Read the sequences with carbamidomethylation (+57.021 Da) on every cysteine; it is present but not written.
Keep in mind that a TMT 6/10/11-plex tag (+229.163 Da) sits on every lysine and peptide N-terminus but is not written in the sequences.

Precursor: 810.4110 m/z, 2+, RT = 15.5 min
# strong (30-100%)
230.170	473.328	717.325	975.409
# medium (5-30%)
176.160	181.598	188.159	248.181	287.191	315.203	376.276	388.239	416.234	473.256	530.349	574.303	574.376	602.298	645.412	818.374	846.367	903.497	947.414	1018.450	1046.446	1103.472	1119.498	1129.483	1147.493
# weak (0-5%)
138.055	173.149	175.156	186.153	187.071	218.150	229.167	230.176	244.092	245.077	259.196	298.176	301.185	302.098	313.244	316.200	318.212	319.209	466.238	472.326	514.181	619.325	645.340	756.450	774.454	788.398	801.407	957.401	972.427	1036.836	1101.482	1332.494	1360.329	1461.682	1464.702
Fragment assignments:
- y1 +K, 376.276
- y2 +P, 473.328
- y3 +T, 574.376
- y4 +A, 645.412
- y5 +E, 774.454
- y6 +E, 903.497
- b1 +G, 287.191
- b2 +E, 416.234
- b3 +G, 473.256
- b4 +E, 602.298
- b5 +D, 717.325
- b6 +E, 846.367
- b7 +E, 975.409
- b8 +A, 1046.446
- b9 +T, 1147.493
- y5-H2O, 756.450
- b7-H2O, 957.401
- b9-H2O, 1129.483
- a1, 259.196
- a2, 388.239
- a4, 574.303
- a6, 818.374
- a7, 947.414
- a8, 1018.450
- a9, 1119.498
- prec-H2O^2, 801.407
- internal EG, 187.071
- internal ED, 245.077
- internal GED, 302.098
- cleaved tag, 230.170
Likeliest peptide: GEGEDEEATPK, near certain
Elemental formula: C62[13C]8H112N14[15N]2O27
Bonds covered: 10 of 10
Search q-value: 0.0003
From protein: Reticulon (Rtn1, M0R608)
Residues: 26-36
Species: Rattus norvegicus
Precursor neutral mass: 1618.807 Da
Residues the ladder does not order: none

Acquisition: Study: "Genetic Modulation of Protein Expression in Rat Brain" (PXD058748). Sample species: Rattus norvegicus. Experimental condition: material: whole brain. Proteins were subjected to digestion with trypsin. Note that the data were acquired on Orbitrap Fusion with HCD fragmentation.